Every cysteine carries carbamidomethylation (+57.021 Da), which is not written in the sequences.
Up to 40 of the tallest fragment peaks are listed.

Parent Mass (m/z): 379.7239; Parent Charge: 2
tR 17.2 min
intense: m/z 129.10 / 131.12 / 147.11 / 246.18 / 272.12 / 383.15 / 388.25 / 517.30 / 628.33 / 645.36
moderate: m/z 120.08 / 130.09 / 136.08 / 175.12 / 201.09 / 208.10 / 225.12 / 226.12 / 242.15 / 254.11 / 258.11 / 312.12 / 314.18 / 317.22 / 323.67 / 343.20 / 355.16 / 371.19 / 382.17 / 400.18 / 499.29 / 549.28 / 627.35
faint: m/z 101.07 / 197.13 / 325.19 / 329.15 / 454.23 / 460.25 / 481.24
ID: LQEAAVK [very high, 99%]
Molecular formula: C33H59N9O11
Precursor error: -0.2 ppm
Bonds covered: 6 of 6
Measured neutral mass: 757.433 Da
Order taken from the database: none
Peak assignments: {"y6-NH3+": 628.33, "y1-H2O+": 129.10, "y1+": 147.11, "y5+": 517.30, "int EAA": 272.12, "y2+": 246.18, "y6+": 645.36, "y4+": 388.25, "y1-NH3+": 130.09, "b2+": 242.15, "y3+": 317.22, "b2-NH3+": 225.12, "y6-H2O++": 314.18, "int QEAA": 400.18, "y6-H2O+": 627.35, "int EAA-H2O": 254.11, "int EA": 201.09, "a3+": 343.20, "int QE": 258.11, "b3+": 371.19, "int QEA": 329.15, "Imm-Q": 101.07}

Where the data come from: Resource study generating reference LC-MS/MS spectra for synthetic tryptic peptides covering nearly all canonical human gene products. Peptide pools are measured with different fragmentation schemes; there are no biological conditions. The sample: run type: standard. Spectra were acquired by HCD fragmentation. Source: synthetic peptides.